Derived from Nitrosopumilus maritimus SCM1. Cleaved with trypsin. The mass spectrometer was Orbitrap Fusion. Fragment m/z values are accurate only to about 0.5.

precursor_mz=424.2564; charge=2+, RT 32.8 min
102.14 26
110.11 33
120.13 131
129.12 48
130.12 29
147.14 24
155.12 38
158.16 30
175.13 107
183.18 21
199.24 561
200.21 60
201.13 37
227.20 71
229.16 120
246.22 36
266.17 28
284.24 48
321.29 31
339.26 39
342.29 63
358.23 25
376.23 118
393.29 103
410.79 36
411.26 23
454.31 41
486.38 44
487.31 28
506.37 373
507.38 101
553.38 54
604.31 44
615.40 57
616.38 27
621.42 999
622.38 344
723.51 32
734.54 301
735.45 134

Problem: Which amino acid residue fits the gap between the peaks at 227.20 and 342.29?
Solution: Here the gap is 115.09, a match for aspartate (D) with its residue mass of 115.03.

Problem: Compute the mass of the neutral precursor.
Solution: With 1.00728 as the proton mass, (m/z − 1.00728) × 2 = 846.498 Da.

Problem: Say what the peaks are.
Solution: 175.13 is y1 +R, 246.22 is y2 +A, 393.29 is y3 +F, 506.37 is y4 +L, 621.42 is y5 +D, 734.54 is y6 +I, 227.20 is b2 +II, 342.29 is b3 +D, 158.16 is y1-17, 229.16 is y2-17, 376.23 is y3-17, 604.31 is y5-17, 199.24 is a2, 120.13 is immonium F, 507.38 is y4 M+1, 622.38 is y5 M+1, 735.45 is y6 M+1

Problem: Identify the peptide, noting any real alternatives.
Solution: IIDLFAR
Posterior probability: 99%

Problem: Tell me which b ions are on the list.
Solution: b2 and b3.

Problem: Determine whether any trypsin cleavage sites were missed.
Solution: There are none.

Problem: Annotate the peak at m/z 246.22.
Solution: What appears at m/z 246.22 is y2, namely the last 2 residues (AR), charge 1+.

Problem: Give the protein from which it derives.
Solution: Membrane protein-like protein (Nmar_0620, A9A387), residues 469 to 475.